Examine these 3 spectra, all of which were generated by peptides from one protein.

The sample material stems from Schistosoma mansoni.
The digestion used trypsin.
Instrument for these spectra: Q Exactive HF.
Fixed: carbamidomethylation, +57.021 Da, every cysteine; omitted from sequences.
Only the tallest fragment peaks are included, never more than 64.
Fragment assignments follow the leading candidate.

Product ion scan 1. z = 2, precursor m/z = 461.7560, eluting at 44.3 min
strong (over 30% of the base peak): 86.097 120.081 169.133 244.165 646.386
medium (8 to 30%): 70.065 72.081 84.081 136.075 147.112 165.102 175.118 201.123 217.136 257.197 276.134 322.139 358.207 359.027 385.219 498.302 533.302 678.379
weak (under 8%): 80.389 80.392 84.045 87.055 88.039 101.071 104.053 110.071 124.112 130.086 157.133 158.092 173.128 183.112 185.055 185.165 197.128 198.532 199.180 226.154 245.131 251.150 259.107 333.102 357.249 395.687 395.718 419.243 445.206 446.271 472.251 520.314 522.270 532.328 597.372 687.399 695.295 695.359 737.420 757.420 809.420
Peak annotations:
147.112	y1 +K
244.165	y2 +P
357.249	y3 +L
520.314	y4 +Y
678.379	y6 +SA
809.420	y7 +M
245.131	b2 +LM
130.086	y1-NH3
226.154	y2-H2O
217.136	a2
322.139	SAY internal
70.065	imm(P)
84.081	imm(K-NH3)
86.097	imm(L/I)
104.053	imm(M)
136.075	imm(Y)
Top candidate: LMSAYLPK (prob. 0.99)
Further peaks fit a co-eluting peptide: RLDLVNSINPGGK, charge 3, m/z 461.59; its peaks: y4 358.207, b3 385.219, y5 472.251, b4 498.302, b5 597.372

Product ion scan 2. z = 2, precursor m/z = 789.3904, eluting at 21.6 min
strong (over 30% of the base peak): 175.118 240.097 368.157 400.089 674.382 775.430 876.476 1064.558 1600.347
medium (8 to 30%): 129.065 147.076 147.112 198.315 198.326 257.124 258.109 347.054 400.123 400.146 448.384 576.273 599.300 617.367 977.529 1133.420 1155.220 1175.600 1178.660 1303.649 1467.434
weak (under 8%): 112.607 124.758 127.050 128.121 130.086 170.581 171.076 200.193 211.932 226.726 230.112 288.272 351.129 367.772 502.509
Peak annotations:
147.112	y1 +K
617.367	y6
674.382	y7 +G
775.430	y8 +T
876.476	y9 +T
977.529	y10 +T
1064.558	y11 +S
258.109	b2 +EQ
130.086	y1-NH3
1175.600	y12-NH3
1303.649	y13-NH3
240.097	b2-H2O
368.157	b3-H2O
230.112	a2
129.065	GA internal
257.124	QQ internal
Top candidate: EQQQSTTTGGAQTLK (prob. 0.99)

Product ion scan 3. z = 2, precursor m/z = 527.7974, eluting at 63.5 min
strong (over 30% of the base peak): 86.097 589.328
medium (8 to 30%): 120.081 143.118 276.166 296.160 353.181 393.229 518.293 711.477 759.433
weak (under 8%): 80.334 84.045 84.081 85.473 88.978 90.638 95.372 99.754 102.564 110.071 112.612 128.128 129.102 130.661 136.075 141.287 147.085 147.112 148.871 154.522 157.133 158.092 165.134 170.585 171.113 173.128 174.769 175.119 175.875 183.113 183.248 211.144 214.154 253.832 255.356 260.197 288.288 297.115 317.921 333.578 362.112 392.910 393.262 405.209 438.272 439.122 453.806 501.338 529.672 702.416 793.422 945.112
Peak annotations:
175.119	y1 +R
276.166	y2 +T
405.209	y3 +E
518.293	y4 +I
589.328	y5 +A
702.416	y6 +I
759.433	y7 +G
296.160	b3 +(-17.03)-QAL
353.181	b4 +G
158.092	y1-NH3
84.045	a1
143.118	LG-CO internal
171.113	LG internal
86.097	imm(L/I)
Top candidate: (-17.03)-QALGIAIETR (prob. 0.99)

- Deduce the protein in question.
  26S proteasome non-ATPase regulatory subunit 1 (A0A5K4FCI3).

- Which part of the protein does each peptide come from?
  QALGIAIETR (165-174), LMSAYLPK (471-478), EQQQSTTTGGAQTLK (902-916).

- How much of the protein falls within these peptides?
  The protein has 1240 residues and they cover 33 of them (3%).